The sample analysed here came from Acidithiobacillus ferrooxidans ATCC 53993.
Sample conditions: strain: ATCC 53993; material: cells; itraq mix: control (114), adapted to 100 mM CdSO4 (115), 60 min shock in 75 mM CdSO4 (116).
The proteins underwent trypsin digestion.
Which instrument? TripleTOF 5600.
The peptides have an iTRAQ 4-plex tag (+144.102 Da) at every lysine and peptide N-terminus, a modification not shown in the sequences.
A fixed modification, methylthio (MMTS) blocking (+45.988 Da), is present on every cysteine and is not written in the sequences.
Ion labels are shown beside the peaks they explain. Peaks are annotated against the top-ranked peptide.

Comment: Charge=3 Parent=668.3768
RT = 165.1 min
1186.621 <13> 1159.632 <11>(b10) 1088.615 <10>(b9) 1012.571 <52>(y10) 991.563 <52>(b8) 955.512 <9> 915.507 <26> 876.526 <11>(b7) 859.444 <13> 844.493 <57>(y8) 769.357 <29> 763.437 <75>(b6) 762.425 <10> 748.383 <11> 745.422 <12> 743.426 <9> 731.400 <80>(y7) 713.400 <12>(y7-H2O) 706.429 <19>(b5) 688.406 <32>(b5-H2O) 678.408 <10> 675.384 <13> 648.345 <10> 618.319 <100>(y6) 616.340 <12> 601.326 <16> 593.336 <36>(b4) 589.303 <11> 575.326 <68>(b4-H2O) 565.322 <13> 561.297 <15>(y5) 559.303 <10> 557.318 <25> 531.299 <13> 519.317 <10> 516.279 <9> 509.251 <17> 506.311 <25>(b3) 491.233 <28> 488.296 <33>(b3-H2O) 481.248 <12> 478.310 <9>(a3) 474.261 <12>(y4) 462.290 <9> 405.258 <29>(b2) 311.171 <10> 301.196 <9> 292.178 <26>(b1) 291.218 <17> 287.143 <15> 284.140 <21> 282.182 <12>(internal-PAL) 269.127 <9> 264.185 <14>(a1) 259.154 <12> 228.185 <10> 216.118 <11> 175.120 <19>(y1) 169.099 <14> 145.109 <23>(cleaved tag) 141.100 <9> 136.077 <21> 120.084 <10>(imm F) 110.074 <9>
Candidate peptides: {"FLTSLGIDPALLGSAVER": "99%"}
PTMs: only the fixed ones | Molecular formula: C88[13C]3H151N22[15N]O27 | Error: -6.7 ppm | Matched intensity: 62% | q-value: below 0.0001 | Protein: 2-octaprenyl-6-methoxyphenyl hydroxylase (DN052_08490, A0A2W1KFZ2) | Residues: 62-79 | Residues whose order the peaks leave open: A15-E17